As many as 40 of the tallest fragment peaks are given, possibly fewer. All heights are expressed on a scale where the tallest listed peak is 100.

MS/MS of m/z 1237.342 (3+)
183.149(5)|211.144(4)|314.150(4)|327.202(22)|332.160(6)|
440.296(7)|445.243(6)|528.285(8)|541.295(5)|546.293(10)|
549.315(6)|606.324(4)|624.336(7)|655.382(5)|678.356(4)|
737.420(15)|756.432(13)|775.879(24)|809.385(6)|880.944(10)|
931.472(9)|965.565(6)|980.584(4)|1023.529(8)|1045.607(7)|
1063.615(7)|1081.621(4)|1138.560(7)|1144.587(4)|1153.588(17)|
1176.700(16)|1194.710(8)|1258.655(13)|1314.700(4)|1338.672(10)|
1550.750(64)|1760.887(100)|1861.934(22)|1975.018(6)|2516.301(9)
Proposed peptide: VVQIPVTAATTIPIPSFLTPIPDSLDTLMEFINR (0.90)
Molecular formula: C171H277N39O50S | Share of listed intensity explained: 85% | Backbone bonds with an ion: 14 of 33 | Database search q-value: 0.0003 | Residues whose order the peaks leave open: V1-Q3, I4-T10, P13-I14, P15-F17, P20-I21, P22-D23, S24-L25, T27-M29, F31-R34
Marked peaks: 183.149 int(IP-CO), 211.144 int(IP), 314.150 int(PSF-H2O), 327.202 b3, 332.160 int(PSF), 445.243 int(IPSF), 541.295 int(PVTAAT), 546.293 int(PSFLT), 549.315 y4, 655.382 int(PIPSFL), 678.356 y5, 775.879 y13(2+), 880.944 y15(2+), 931.472 y16(2+), 980.584 b10, 1023.529 y8, 1063.615 b11-H2O, 1081.621 b11, 1138.560 y9, 1144.587 y20-H2O(2+), 1153.588 y20(2+), 1176.700 b12-H2O, 1194.710 b12, 1258.655 y22(2+), 1338.672 y11, 1550.750 y13, 1760.887 y15, 1861.934 y16, 1975.018 y17, 2516.301 y22

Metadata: The sample was sourced from Arabidopsis thaliana. The study maps the protein interaction landscape of the plant SnRK1 kinase complex in Arabidopsis. This part holds affinity purification–mass spectrometry runs of GSrhino-tagged SnRK1 subunits and interactors, expressed in cell cultures or seedlings, with some experiments using DSP cross-linking or digitonin. Digestion was done with trypsin.